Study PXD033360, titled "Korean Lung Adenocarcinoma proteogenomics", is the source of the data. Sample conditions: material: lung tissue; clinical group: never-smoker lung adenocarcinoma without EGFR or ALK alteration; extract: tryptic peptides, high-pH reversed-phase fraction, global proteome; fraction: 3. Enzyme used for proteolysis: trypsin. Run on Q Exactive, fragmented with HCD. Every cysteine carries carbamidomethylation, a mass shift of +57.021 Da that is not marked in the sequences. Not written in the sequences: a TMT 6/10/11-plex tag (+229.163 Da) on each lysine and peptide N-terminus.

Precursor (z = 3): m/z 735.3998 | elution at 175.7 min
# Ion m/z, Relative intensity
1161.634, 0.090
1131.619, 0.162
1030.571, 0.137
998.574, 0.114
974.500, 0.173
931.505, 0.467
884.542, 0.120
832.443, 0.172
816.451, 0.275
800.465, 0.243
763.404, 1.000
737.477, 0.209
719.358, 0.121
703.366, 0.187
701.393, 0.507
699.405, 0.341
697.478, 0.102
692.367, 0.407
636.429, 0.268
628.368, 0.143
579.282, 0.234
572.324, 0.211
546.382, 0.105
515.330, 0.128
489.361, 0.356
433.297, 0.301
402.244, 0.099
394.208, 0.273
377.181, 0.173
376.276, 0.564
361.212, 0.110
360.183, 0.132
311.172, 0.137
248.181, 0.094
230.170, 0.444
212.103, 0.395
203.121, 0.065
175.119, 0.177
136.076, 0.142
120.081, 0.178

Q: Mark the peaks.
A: 175.119 y(1), 402.244 y(4), 515.330 y(5), 701.393 y(7), 800.465 y(8), 931.505 y(9), 1030.571 y(10), 1131.619 y(11), 361.212 b(1), 579.282 b(3), 692.367 b(4), 763.404 b(5), 974.500 b(7), 628.368 b(4)-CH4SO, 699.405 b(5)-CH4SO, 212.103 internal PN, 311.172 internal PNV, 230.170 tag ion

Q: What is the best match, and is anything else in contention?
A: MM(ox)AIAPNVTVMVGELVGAR (prob. 90%); else M(ox)MAIAPNVTVMVGELVGAR (prob. 5%)
Positional isomers that this scan does not fully resolve.